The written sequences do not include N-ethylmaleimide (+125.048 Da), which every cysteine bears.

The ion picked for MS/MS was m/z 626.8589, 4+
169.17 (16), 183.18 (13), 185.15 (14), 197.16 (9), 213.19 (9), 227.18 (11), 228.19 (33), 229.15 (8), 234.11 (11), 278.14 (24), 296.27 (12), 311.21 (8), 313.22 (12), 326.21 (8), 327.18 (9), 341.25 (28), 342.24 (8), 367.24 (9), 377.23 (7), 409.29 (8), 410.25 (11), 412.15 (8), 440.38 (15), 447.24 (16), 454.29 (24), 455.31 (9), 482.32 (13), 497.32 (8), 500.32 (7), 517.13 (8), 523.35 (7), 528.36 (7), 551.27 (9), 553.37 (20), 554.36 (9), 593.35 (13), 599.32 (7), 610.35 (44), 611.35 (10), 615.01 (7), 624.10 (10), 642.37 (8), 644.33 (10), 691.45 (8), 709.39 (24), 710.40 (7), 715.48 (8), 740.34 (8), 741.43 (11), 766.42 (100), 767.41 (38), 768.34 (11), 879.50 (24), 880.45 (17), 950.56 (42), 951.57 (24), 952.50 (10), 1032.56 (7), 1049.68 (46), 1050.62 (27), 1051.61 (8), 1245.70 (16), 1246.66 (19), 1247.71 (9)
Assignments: b3 at 228.19; y2 at 234.11; a4 at 313.22; b4 at 341.25; y8^2 at 440.38; y4 at 447.24; b5 at 454.29; b5 M+1 at 455.31; b6 at 553.37; b6 M+1 at 554.36; y5 at 610.35; y5 M+1 at 611.35; y6-18 at 691.45; y6 at 709.39; y6 M+1 at 710.40; y7 at 766.42; y7 M+1 at 767.41; y8 at 879.50; y8 M+1 at 880.45; y9 at 950.56; y9 M+1 at 951.57; y10-17 at 1032.56; y10 at 1049.68; y10 M+1 at 1050.62; y12 at 1245.70
Peptide candidates:
- GAVILVSSIAAYNPVVALGVYNVSK (confidence 99%)
Mods: none; Precursor error: +0.6 ppm; Share of listed intensity explained: 61%; Bonds covered: 13 of 24; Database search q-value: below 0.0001; Species: Homo sapiens; Precursor neutral mass: 2503.406 Da

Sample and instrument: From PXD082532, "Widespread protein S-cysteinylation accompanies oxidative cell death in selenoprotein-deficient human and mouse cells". Species listed for the study: Homo sapiens and Mus musculus. The proteins underwent trypsin digestion. Recorded with HCD fragmentation (instrument: Orbitrap Fusion Lumos). MS2 resolution: low (0.5 m/z tolerance).